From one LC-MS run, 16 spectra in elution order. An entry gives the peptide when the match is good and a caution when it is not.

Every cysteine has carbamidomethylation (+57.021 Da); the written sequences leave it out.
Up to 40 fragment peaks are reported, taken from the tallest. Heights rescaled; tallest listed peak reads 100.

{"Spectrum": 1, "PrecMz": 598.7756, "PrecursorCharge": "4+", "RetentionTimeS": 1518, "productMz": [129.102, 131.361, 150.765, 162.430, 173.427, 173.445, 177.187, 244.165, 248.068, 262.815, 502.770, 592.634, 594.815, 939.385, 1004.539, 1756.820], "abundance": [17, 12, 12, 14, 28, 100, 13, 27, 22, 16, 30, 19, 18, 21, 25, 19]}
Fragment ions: [(244.165, "y2 +PK"), (1004.539, "y9"), (502.770, "y9(2+)"), (594.815, "y11(2+) +PS"), (248.068, "b2 +SC"), (129.102, "y1-H2O")]
Sequences that fit:
#1 SCSQAGHAGSSSSPSPGPPM[+15.9949]KHPK [toss-up, 55%]

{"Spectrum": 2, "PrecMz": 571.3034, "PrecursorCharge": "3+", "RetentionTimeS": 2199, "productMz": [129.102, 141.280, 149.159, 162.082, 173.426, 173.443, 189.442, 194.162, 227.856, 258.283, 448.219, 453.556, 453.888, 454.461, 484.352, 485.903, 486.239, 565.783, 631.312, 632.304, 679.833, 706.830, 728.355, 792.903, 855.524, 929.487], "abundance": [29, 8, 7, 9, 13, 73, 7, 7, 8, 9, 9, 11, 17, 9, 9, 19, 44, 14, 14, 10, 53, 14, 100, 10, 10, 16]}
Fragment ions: [(929.487, "y8"), (565.783, "y10(2+) +NS"), (631.312, "y11(2+) +M"), (679.833, "y12(2+) +P"), (453.556, "y12(3+)"), (728.355, "y13(2+) +P"), (129.102, "b2(2+) +KK"), (453.888, "y12(3+) 13C")]
Sequences that fit:
#1 KKPPMNSMR[+28.0313]GGMPPR [long shot, 30%]

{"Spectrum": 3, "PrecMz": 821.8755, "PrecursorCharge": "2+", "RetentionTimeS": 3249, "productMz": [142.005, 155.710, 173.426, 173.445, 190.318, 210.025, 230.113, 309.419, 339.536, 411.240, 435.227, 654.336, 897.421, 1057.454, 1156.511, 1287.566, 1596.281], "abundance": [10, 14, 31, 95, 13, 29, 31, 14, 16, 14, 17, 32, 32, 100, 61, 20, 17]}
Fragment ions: [(230.113, "y2 +PN"), (654.336, "y6"), (897.421, "y8 +QD"), (1057.454, "y9 +C"), (1156.511, "y10 +V"), (1287.566, "y11 +M")]
Sequences that fit:
#1 VAANMVCQDGRPNPN [very likely, 90%]
Chemical formula: C65H107N23O23S2 | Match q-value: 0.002

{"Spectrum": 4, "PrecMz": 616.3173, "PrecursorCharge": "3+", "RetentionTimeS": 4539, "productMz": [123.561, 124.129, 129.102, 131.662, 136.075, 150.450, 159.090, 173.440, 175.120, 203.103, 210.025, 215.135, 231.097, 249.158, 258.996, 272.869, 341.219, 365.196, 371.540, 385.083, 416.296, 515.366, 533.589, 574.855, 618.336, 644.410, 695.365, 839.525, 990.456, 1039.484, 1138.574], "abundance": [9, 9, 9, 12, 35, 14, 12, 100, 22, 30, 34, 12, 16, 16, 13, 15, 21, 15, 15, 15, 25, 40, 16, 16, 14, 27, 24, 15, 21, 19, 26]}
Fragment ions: [(175.120, "y1 +R"), (416.296, "y3 +LK"), (515.366, "y4 +V"), (644.410, "y5 +E"), (1138.574, "y9"), (231.097, "b2 +TE"), (1039.484, "b9"), (203.103, "a2"), (365.196, "int LNH"), (136.075, "immonium Y")]
Sequences that fit:
#1 TELNHLSEDYEVLKR with an M+1 precursor [near certain, 99%]
Chemical formula: C80H128N22O28 | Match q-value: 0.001

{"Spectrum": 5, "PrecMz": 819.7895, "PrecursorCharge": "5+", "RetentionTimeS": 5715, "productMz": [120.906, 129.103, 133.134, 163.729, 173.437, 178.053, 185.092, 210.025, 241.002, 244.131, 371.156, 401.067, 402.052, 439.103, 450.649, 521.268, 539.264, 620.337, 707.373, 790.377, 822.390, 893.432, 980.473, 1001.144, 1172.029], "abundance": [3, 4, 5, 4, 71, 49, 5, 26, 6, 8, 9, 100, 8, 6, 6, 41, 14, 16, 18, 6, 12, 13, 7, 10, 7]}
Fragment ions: [(521.268, "y5"), (620.337, "y6 +V"), (707.373, "y7 +S"), (822.390, "y8 +D"), (893.432, "y9 +A"), (980.473, "y10 +S"), (539.264, "y11(2+) +P"), (244.131, "b2 +DK"), (371.156, "int PSAD")]
Sequences that fit:
#1 DKTEALN[+0.9840]GILSGGTCHEGQLEEAHLSPATPSADSVSTSAR [toss-up, 55%]

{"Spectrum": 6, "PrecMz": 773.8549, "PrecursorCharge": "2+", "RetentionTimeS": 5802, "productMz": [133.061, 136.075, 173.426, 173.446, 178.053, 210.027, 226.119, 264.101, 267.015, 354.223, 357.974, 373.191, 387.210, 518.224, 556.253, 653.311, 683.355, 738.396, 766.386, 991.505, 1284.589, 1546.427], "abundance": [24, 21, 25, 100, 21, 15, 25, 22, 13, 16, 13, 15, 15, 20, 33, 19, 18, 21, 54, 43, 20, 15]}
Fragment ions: [(133.061, "y1 +N"), (264.101, "y2 +M"), (556.253, "b5"), (653.311, "b6 +P"), (766.386, "b7 +I"), (991.505, "b9 +PQ"), (738.396, "a7"), (518.224, "int PQYE"), (136.075, "immonium Y")]
Sequences that fit:
#1 VFGDHPIPQYEMN [near certain, 99%]
Chemical formula: C70H99N17O21S | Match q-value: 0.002

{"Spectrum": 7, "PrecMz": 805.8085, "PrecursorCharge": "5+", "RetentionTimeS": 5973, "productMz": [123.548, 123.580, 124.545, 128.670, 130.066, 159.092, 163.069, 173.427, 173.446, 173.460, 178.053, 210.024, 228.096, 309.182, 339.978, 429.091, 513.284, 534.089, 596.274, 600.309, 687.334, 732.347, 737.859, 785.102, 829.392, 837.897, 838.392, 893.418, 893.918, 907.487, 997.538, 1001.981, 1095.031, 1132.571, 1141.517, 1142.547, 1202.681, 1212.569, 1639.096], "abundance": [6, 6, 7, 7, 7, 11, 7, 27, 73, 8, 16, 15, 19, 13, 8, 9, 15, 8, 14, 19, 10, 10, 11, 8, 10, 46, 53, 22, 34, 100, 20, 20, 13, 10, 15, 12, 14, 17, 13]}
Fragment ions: [(513.284, "y5"), (600.309, "y6 +S"), (687.334, "y7 +S"), (1141.517, "y11"), (1212.569, "y12 +A"), (837.897, "y16(2+)"), (1001.981, "y19(2+) +SIQ"), (1095.031, "y20(2+) +W"), (829.392, "y16-NH3(2+)"), (893.418, "y17-NH3(2+)"), (228.096, "b3-H2O"), (159.092, "immonium W"), (838.392, "y16(2+) 13C"), (893.918, "y17-NH3(2+) 13C")]
Sequences that fit:
#1 SSASTPPTLRPVISPSGPTWSIQPDLHASETHSSPPGSR with an M+3 precursor [toss-up, 60%]

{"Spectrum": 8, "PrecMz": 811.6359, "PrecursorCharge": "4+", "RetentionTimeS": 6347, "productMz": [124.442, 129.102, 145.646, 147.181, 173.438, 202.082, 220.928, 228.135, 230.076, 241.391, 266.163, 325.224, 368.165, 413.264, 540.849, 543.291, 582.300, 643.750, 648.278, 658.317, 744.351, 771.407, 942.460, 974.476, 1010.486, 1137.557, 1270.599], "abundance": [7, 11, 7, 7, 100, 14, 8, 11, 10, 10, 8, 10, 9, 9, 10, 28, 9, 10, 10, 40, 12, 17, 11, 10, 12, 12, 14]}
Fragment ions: [(543.291, "y5"), (658.317, "y6 +N[+0.9840]"), (771.407, "y7 +L"), (1270.599, "y11"), (230.076, "b2 +ND"), (129.102, "y1-H2O"), (266.163, "y2-H2O"), (1010.486, "y9-NH3"), (202.082, "a2"), (325.224, "int PVK"), (648.278, "int PCYLN")]
Sequences that fit:
#1 NDQDSSPVKPCYLNILENEQQLN[+0.9840]SATHK [toss-up, 60%]

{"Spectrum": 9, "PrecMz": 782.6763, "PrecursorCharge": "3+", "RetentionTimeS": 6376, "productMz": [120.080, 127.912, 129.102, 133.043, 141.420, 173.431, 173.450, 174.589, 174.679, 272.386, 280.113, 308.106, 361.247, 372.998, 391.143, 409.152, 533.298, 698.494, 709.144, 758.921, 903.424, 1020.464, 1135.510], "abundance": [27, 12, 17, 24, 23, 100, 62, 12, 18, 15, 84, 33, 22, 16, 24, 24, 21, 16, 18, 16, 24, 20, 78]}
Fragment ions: [(361.247, "y3 +TLK"), (533.298, "y5 +GD"), (1135.510, "y11"), (308.106, "b2 +CF"), (409.152, "b3 +T"), (129.102, "y1-H2O"), (1020.464, "y10-H2O"), (391.143, "b3-H2O"), (133.043, "a1"), (280.113, "a2"), (120.080, "immonium F")]
Sequences that fit:
#1 CFTLLCYHDPSSDTDGDTLK with an M+1 precursor [very likely, 90%]
Chemical formula: C99H149N25O37S2 | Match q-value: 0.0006

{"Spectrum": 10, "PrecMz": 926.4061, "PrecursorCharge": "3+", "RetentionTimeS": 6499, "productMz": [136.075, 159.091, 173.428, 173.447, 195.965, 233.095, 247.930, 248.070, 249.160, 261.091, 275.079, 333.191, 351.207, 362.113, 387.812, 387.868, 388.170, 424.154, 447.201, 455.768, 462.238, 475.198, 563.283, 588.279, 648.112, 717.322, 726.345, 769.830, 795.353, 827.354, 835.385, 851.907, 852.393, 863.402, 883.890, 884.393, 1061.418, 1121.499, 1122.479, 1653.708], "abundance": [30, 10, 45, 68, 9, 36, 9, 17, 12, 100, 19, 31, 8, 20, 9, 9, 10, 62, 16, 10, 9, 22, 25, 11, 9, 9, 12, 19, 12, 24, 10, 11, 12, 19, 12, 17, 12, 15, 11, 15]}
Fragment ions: [(333.191, "y2 +WK"), (462.238, "y3 +E"), (563.283, "y4 +T"), (726.345, "y5 +Y"), (863.402, "y6 +H"), (769.830, "y12(2+)"), (1653.708, "y13 +N[+0.9840]"), (827.354, "y13(2+)"), (883.890, "y14(2+) +L"), (261.091, "b2 +ME"), (424.154, "b3 +Y"), (795.353, "y13-CH4SO(2+)"), (233.095, "a2"), (248.070, "int SC"), (275.079, "int CN"), (362.113, "int SCN"), (475.198, "int LSCN"), (136.075, "immonium Y"), (159.091, "immonium W"), (884.393, "y14(2+) 13C")]
Sequences that fit:
#1 MEYLSCNILN[+0.9840]GNTQQM[+15.9949]HYTEWK [very likely, 85%]
Chemical formula: C119H177N31O40S3

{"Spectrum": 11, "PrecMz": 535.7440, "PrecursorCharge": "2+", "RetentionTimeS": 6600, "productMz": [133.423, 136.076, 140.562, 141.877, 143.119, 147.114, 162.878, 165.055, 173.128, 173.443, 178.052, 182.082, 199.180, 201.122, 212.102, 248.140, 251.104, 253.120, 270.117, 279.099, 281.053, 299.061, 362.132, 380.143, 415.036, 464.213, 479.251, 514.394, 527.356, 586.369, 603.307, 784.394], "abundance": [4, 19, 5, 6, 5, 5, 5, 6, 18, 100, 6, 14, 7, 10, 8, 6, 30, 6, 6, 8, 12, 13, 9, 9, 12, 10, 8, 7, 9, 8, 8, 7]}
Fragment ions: [(182.082, "y1 +Y"), (253.120, "y2 +A"), (464.213, "y4 +PN"), (279.099, "b2 +DY"), (380.143, "b3 +T"), (362.132, "b3-H2O"), (251.104, "a2"), (136.076, "immonium Y")]
Sequences that fit:
#1 DYTINPNAY [near certain, 99%]
Chemical formula: C48H67N11O17 | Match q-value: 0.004

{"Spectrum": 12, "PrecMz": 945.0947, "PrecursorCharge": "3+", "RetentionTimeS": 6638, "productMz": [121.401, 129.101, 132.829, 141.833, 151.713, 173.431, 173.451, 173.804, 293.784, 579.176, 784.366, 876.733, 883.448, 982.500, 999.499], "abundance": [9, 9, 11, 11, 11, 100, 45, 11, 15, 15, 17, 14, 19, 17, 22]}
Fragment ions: [(784.366, "y7"), (883.448, "y8 +V"), (982.500, "y9 +V")]
Sequences that fit:
#1 ESCSEDSEAGPVESLSSVVVQHADASR with an M+1 precursor [toss-up, 60%]

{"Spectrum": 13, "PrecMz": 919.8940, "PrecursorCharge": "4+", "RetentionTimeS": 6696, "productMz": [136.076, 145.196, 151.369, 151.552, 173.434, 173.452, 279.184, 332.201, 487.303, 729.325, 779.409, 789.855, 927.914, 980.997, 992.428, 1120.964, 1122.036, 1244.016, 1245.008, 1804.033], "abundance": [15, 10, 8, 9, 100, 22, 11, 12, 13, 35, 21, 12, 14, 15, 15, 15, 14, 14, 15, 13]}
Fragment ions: [(487.303, "y4"), (779.409, "y6 +YE"), (1244.016, "y19(2+)"), (729.325, "b6"), (136.076, "immonium Y")]
Sequences that fit:
#1 SFHDELPSYIDMEEEDREQEQCEYELAQR with an M+1 precursor [toss-up, 60%]

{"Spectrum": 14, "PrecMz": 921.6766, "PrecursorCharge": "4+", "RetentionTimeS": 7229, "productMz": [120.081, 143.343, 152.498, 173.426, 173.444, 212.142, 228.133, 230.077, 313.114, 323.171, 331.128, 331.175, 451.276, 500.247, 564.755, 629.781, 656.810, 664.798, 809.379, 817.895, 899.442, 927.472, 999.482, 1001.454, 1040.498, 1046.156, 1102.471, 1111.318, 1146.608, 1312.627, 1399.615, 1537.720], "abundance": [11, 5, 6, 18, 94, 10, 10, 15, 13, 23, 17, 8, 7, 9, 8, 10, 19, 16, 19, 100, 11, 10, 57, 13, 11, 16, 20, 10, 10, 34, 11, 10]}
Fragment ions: [(1102.471, "y10"), (1312.627, "y12 +PL"), (656.810, "y12(2+)"), (1537.720, "y14 +PQ"), (817.895, "y15(2+) +P"), (230.077, "b2 +DN"), (331.128, "b3 +T"), (809.379, "y15-NH3(2+)"), (313.114, "b3-H2O"), (228.133, "int LN"), (323.171, "int PPQ"), (120.081, "immonium F")]
Sequences that fit:
#1 DNTFTPFLNEHDFQEAAAPPQPLSEQSSADNHK with an M+1 precursor [toss-up, 60%]

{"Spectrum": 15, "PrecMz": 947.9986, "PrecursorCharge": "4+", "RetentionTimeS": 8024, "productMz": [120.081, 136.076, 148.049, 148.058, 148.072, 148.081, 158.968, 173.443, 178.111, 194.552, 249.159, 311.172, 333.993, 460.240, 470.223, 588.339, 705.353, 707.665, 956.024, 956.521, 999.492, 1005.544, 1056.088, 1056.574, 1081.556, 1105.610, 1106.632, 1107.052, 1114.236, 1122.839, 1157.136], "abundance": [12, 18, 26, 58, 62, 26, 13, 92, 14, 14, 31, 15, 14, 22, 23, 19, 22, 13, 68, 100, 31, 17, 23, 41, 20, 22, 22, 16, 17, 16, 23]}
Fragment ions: [(460.240, "y4"), (588.339, "y5 +K"), (956.024, "y17(2+)"), (1005.544, "y18(2+) +V"), (1056.088, "y19(2+) +T"), (1105.610, "y20(2+) +V"), (705.353, "b7"), (249.159, "a2"), (311.172, "int AAAP"), (470.223, "int PATAE"), (120.081, "immonium F"), (136.076, "immonium Y"), (956.521, "y17(2+) 13C")]
Sequences that fit:
#1 YINTAAAPATTATETTVTVPATAEIFTHLLEKPSEK with an M+1 precursor [toss-up, 60%]

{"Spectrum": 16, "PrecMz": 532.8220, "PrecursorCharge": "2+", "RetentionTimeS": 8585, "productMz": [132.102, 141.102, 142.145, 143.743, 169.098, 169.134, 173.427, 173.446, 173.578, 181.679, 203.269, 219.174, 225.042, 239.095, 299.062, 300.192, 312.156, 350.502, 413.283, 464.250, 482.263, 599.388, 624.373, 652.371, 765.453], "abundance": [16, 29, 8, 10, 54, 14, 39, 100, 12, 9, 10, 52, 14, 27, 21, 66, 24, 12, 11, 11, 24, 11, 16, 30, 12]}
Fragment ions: [(132.102, "y1 +L"), (300.192, "y3 +PA"), (413.283, "y4 +L"), (482.263, "b5"), (652.371, "b7 +AV"), (765.453, "b8 +L"), (464.250, "b5-H2O"), (624.373, "a7"), (312.156, "int PVD")]
Sequences that fit:
#1 LGPVDAVLPAL [very likely, 85%]
Chemical formula: C50H85N11O14 | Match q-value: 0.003

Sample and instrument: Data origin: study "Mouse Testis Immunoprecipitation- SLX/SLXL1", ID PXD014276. Organism(s): Mus musculus. Immunoprecipitation of SLX/SLXL1 from mouse testis lysate followed by mass spectrometry. Testes from wild type, Slx knockout, Slxl1 knockout and double knockout males were compared to identify interacting proteins. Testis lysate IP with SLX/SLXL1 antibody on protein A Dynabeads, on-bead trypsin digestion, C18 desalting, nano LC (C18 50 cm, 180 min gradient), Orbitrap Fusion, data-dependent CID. Proteins were proteolysed with trypsin. The peptide ions were fragmented by HCD.